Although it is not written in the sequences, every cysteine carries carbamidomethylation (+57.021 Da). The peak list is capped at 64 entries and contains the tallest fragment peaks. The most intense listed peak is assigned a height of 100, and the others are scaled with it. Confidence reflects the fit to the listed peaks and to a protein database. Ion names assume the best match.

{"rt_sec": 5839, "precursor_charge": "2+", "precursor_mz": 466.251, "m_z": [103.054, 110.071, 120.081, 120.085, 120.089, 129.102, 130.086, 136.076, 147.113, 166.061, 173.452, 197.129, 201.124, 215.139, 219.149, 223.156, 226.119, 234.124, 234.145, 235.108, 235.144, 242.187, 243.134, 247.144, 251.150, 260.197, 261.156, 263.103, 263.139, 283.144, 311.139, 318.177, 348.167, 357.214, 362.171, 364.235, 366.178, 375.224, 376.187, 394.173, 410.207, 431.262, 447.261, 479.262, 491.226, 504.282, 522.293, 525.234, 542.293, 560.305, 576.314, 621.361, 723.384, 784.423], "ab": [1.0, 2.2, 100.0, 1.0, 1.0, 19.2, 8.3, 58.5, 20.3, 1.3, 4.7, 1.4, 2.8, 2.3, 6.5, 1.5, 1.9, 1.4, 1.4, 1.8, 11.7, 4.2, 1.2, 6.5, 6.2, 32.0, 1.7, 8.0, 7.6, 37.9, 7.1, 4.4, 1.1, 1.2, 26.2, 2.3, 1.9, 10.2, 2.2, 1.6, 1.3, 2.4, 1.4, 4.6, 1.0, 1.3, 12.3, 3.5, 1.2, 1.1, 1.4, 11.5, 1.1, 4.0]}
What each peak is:
y1 147.113
y2 260.197
y3 375.224
y4 522.293
y5 621.361
y6 784.423
b2 311.139
b3 410.207
y1-H2O 129.102
y1-NH3 130.086
y2-H2O 242.187
y3-H2O 357.214
y4-H2O 504.282
a2 283.144
internal VF-CO 219.149
internal FD-CO 235.108
internal YV-CO 235.144
internal VF 247.144
internal FD 263.103
internal YV 263.139
internal VFD 362.171
internal FDL 376.187
internal YVFD 525.234
imm(F) 120.081
imm(Y) 136.076
Rank 1: FYVFDLK (confidence 0.99)
Modified residues: none | Molecular formula: C48H66N8O11 | Monoisotopic mass: 930.4851 Da | Bonds covered: 6 of 6 | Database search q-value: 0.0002 | From protein: Cyclically-permuted mutarotase family protein (HMPREF0397_0509, D5RBC4) | Protein positions: 193-199 | Measured neutral mass: 930.487 Da

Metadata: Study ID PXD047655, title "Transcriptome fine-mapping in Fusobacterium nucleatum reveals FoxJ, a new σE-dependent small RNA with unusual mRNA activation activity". The material is from Fusobacterium nucleatum subsp. nucleatum ATCC 23726. The study maps transcript 5' and 3' ends in Fusobacterium nucleatum and characterises FoxJ, a sigma E-dependent small RNA. Proteomics compared cells overexpressing FoxJ from a plasmid with empty-plasmid controls, by analysis of an excised SDS gel band and by label-free total proteome analysis. Sample details: strain: ATCC 23726; material: cells; genome: NZ_CP028109.1. Proteolysis was carried out with trypsin. Which instrument and fragmentation? Orbitrap Fusion and HCD.